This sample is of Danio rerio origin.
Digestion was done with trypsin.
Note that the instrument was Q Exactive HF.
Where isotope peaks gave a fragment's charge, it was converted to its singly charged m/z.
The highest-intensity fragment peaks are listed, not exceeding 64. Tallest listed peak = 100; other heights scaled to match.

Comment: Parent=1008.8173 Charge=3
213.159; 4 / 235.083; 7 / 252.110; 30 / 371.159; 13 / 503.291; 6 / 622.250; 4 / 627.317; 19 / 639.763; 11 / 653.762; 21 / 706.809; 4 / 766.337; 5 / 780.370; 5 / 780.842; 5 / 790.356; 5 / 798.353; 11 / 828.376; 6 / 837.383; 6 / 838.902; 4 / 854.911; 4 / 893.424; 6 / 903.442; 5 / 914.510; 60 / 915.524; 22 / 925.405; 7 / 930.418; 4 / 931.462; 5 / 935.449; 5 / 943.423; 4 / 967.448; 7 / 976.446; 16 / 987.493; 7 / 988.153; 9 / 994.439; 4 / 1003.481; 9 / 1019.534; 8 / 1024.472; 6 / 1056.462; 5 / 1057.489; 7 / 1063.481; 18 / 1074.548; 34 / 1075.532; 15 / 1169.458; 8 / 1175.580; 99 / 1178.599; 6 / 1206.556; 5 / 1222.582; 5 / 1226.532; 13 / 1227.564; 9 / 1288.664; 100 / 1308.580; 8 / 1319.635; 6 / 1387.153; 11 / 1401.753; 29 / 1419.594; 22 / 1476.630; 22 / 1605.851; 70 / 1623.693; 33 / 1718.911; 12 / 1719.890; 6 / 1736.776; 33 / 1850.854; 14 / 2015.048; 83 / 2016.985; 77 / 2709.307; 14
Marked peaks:
y5: 503.291
y9: 914.510
y10 +C[Carbamidomethyl]: 1074.548
y11 +T: 1175.580
y12 +L: 1288.664
y13 +I: 1401.753
y15 +GF: 1605.851
y16 +L: 1718.911
y24^2: 1387.153
b2 +HN: 252.110
b9: 1169.458
b10^2 +H: 653.762
b11 +L: 1419.594
b12 +G: 1476.630
b13 +F: 1623.693
b14 +I: 1736.776
y10-17: 1057.489
b2-17: 235.083
b3-18: 371.159
b16-17^2: 967.448
Candidate: HNHGFM[Oxidation]WNEHLGFILTC[Carbamidomethyl]PSNLGTGLR
Chance of being right: 0.90
Alternatives: none close
Molecular formula: C134H198N40O37S2; Theoretical neutral mass: 3023.4283 Da; Bonds covered: 11 of 25; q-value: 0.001; From protein: creatine kinase (ckmb, A8E5L0); Position in protein: 266-291; Organism: Danio rerio; Neutral mass: 3023.430 Da; Stretches of unproven order: H1-N2, H3-E9, P18-L21, G22-R26